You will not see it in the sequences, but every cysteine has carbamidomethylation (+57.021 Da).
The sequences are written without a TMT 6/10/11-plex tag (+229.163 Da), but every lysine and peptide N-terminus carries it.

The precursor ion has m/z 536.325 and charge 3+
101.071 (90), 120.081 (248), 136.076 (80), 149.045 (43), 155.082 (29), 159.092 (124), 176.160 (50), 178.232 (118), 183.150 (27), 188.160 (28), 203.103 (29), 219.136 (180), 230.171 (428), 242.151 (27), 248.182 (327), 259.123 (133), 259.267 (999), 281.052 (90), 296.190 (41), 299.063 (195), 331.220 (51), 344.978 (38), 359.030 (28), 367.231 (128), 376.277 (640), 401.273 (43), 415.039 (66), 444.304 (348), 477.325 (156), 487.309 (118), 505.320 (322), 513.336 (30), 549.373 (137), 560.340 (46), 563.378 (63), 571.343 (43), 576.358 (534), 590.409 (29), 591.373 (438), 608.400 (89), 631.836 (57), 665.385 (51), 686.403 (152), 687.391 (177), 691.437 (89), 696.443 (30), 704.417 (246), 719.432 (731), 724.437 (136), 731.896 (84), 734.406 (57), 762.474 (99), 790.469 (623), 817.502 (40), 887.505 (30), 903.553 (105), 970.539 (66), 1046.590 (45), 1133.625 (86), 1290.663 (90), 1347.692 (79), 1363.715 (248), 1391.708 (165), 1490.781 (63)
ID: TLFQALQAEK
Confidence in the match: 0.99
Other candidates: none in contention
Elemental formula: C68[13C]8H125N15[15N]2O20 | Calculated monoisotopic mass: 1605.9496 Da | Bonds covered: 9 of 9 | Neutral mass: 1605.953 Da | Order not fixed by the main ion series: none
Fragment assignments:
- y1+, 376.277
- y2+, 505.320
- y3+, 576.358
- y4+, 704.417
- y5+, 817.502
- b1+, 331.220
- b2+, 444.304
- b3+, 591.373
- b4+, 719.432
- b5+, 790.469
- b6+, 903.553
- y2-H2O+, 487.309
- y4-H2O+, 686.403
- y4-NH3+, 687.391
- a3+, 563.378
- a4+, 691.437
- a5+, 762.474
- internal LQ, 242.151
- imm. Q, 101.071
- imm. F, 120.081
- tag ion, 230.171

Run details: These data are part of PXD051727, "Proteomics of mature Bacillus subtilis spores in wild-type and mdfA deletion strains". The sample comes from Bacillus subtilis PY79. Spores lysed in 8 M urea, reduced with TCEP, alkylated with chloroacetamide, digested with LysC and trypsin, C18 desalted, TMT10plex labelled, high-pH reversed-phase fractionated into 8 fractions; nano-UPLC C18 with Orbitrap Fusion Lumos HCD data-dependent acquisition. Conditions of this sample: strain: PY79; material: mature spores; extract: high pH reversed-phase peptide fraction; fraction: 7. Digested with trypsin.